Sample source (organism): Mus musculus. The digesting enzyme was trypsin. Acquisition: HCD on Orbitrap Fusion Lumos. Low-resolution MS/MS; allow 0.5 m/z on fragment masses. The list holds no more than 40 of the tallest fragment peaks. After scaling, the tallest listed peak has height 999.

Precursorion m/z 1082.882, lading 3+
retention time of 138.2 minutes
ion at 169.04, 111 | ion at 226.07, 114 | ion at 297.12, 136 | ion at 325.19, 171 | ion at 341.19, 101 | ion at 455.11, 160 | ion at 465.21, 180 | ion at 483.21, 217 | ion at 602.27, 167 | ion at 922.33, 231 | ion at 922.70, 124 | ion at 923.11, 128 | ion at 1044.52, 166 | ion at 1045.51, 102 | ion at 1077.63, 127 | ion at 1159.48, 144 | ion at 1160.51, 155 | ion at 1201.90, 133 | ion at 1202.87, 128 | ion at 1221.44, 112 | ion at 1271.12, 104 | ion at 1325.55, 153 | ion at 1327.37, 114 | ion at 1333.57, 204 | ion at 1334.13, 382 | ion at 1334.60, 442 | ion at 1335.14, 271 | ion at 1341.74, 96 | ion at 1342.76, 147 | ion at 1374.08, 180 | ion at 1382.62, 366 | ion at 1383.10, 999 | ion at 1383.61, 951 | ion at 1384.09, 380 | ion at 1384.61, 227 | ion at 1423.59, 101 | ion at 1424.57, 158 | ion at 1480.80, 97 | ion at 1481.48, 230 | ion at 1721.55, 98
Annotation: 455.11 -> a6, 465.21 -> b6-H2O, 483.21 -> b6, 602.27 -> y6, 922.33 -> y28^3, 1044.52 -> b22^2 or y11-H2O, 1159.48 -> y12, 1221.44 -> y25-H3PO4^2, 1334.60 -> y27^2, 1374.08 -> y28-NH3^2 or y28-H2O^2, 1383.10 -> y28^2, 1383.61 -> y29-H3PO4^2, 1423.59 -> y14, 1480.80 -> y30^2
Suggested sequence: ASAGPVPGAVVIAEGLHPSLPS[Phospho]PTGNSTPLGTSK
P(correct): 30%
Other possibilities: ASAGPVPGAVVIAEGLHPSLPSPTGNST[Phospho]PLGTSK, 15%; ASAGPVPGAVVIAEGLHPSLPSPTGNS[Phospho]TPLGTSK, 10%
Observed mass: 3245.624 Da